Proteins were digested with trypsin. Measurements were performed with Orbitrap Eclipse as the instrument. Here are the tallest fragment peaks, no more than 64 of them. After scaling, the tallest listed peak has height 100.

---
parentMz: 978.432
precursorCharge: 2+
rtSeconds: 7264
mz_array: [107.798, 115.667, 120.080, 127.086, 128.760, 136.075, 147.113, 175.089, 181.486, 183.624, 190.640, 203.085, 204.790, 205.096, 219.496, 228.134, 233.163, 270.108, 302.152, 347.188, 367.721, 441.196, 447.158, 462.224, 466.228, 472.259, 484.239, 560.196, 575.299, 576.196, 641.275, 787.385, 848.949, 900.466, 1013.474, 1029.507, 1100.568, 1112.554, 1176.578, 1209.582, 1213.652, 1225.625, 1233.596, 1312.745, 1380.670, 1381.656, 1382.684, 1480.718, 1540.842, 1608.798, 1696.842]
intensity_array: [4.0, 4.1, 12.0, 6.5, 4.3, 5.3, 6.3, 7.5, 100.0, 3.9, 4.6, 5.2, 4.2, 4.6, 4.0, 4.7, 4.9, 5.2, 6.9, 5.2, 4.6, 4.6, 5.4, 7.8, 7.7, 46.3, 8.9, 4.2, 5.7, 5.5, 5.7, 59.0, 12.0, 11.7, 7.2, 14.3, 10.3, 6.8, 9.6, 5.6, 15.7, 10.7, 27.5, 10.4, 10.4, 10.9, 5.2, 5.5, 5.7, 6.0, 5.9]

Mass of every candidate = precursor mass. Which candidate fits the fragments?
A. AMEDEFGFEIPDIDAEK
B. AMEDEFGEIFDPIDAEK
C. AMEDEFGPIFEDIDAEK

AMEDEFGFEIPDIDAEK (A). Number of matched b and y ions: 13 for A, 11 for B and 10 for C.

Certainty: 99%
Annotation:
120.08	F immonium
147.11	y1
175.09	a2
203.09	b2
347.19	y3
441.20	int PDID
447.16	b4
462.22	y4
575.30	y5
576.20	b5
641.28	int PDIDAE
787.39	y7
900.47	y8
1029.51	y9
1176.58	y10
1233.60	y11
1380.67	y12